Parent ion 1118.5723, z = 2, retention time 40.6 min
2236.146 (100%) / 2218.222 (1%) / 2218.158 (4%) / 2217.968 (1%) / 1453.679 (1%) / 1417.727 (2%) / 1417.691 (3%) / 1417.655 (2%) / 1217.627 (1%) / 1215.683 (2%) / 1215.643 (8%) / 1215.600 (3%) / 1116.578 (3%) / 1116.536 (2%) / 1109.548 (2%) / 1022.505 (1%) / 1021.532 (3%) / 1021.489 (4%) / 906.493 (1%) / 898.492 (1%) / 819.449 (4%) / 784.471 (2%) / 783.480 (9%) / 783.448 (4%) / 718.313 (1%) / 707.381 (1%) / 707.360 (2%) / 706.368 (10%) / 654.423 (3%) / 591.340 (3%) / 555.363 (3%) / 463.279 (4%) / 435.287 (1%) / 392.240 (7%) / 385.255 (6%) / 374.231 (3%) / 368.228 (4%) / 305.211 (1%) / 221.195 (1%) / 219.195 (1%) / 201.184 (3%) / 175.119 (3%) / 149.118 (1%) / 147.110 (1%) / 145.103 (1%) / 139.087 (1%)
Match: [iTRAQ8plex]-SAQDLSDVSMDEVGIPLR (0.99)
Molecular formula: C87[13C]7H158N25[15N]O34S
Precursor mass error: -2.6 ppm
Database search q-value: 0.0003
Organism: Felis catus
Stretches of unproven order: S9-M10, G14-I15, P16-L17
What each peak is:
| m/z | ion |
|---|---|
| 175.119 | y1 |
| 385.255 | y3 |
| 555.363 | y5 |
| 654.423 | y6 |
| 783.480 | y7 |
| 898.492 | y8 |
| 1116.578 | y10 |
| 1215.643 | y11 |
| 1417.691 | y13 |
| 392.240 | b1 |
| 463.279 | b2 |
| 591.340 | b3 |
| 706.368 | b4 |
| 819.449 | b5 |
| 906.493 | b6 |
| 1453.679 | b11 |
| 368.228 | y3-17 |
| 435.287 | a2 |
| 1109.548 | precursor-18^2 |
| 2236.146 | precursor |
| 305.211 | tag ion |

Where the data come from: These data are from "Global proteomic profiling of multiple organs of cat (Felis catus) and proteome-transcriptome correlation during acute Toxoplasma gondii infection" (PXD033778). Organism(s): Felis catus. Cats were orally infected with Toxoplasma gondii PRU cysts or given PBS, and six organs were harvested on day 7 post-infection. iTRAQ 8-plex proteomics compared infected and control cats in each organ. Sample conditions: time: 7 days post-infection. Digestion was done with trypsin. The mass spectrometer used for acquisition was TripleTOF 5600.